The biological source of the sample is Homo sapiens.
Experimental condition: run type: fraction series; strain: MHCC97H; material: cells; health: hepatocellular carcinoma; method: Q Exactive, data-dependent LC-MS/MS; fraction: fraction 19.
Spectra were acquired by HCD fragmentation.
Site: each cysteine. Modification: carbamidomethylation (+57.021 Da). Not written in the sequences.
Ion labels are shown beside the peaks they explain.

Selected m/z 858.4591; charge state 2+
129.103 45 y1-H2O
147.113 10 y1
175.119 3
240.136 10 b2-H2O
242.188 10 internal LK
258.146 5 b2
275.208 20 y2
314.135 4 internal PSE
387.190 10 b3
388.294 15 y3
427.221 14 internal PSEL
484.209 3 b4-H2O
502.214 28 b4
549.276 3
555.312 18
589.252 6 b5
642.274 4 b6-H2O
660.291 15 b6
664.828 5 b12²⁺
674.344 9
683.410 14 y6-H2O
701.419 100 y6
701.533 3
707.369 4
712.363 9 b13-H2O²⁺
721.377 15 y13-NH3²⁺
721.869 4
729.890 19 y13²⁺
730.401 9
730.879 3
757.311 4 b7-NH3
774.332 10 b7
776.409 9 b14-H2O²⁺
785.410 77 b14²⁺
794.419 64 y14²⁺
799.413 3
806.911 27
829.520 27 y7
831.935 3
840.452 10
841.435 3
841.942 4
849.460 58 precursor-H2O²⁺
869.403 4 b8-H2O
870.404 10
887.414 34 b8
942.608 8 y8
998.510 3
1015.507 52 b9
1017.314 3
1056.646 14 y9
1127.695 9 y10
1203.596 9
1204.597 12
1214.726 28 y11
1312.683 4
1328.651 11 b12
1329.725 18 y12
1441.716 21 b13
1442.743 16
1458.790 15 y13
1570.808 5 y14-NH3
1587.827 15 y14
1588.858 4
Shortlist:
  KEEDSANLKPSELKK (99%)
PTMs: none | Error: -3.8 ppm | Explained intensity: 83%